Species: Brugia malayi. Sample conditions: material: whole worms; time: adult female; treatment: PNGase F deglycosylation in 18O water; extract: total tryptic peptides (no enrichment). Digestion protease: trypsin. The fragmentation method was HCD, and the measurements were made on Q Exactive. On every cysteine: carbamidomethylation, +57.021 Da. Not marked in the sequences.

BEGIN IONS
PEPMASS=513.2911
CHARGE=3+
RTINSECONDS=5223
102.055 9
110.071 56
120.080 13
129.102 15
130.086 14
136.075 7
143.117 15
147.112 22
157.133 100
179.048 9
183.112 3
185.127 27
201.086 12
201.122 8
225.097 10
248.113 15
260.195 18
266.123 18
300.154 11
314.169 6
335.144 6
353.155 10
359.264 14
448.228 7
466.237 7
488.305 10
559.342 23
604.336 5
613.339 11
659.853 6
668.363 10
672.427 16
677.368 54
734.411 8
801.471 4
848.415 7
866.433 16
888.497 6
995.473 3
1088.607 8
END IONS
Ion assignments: 157.133 -> a2; 110.071 -> Imm-H; 677.368 -> y13++; 185.127 -> b2; 559.342 -> y5; 147.112 -> y1; 266.123 -> internal-GAH; 260.195 -> y2; 672.427 -> y6; 866.433 -> b9; 129.102 -> y1-H2O; 130.086 -> y1-NH3; 359.264 -> y3; 201.086 -> internal-AE; 300.154 -> internal-AEV; 613.339 -> y11++; 353.155 -> internal-GAHS; 488.305 -> y4; 225.097 -> internal-HS; 668.363 -> y13-H2O++; 102.055 -> Imm-E; 1088.607 -> y10; 201.122 -> internal-SL; 848.415 -> b9-H2O; 314.169 -> internal-ELA; 888.497 -> y8; 604.336 -> y11-H2O++; 801.471 -> y7; 183.112 -> internal-SL-H2O
Best hit: ALGAHSLSELAEVLK
Chance of being right: 99%
Mods: none | Molecular formula: C68H116N18O22 | Monoisotopic mass: 1536.8512 Da | Explained intensity: 85% | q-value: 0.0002 | Species: Brugia malayi